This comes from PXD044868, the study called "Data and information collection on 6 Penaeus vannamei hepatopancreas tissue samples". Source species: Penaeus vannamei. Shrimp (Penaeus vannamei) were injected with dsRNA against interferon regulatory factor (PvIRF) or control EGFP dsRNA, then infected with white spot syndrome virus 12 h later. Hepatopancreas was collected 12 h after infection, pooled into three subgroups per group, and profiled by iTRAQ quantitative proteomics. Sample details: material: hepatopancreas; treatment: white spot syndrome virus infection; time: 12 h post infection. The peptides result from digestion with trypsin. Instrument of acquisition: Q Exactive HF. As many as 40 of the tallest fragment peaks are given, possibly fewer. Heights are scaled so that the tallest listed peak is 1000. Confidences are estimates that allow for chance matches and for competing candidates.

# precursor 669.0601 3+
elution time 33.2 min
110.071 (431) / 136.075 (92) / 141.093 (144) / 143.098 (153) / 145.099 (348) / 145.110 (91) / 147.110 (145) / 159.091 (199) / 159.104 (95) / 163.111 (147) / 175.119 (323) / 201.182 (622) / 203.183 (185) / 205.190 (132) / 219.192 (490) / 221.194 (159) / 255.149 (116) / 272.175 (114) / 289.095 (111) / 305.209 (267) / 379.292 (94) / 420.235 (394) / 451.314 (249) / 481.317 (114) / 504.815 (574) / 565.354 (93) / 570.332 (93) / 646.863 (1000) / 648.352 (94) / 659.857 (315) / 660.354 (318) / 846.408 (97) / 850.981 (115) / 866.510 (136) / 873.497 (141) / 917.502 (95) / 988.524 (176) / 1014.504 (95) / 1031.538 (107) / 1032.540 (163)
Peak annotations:
  451.314 y1
  565.354 y3
  866.510 y6
  504.815 b4²⁺
  570.332 b5²⁺
  305.209 tag ion
Interpretation: [iTRAQ8plex]-GK[iTRAQ8plex]VDMPGFGGK[iTRAQ8plex]
Probability: 90%
Also possible: none found
Modifications: an iTRAQ 8-plex tag on the N-terminus, an iTRAQ 8-plex tag on K2 and an iTRAQ 8-plex tag on K11 | Formula: C69[13C]21H149N22[15N]3O23S | Calculated mass: 2004.1594 Da | Precursor mass error: -0.5 ppm | Intensity explained: 16% | Protein match: Uncharacterized protein (C7M84_008331, A0A3R7QAY8) | Protein's organism: Penaeus vannamei | Neutral mass: 2004.158 Da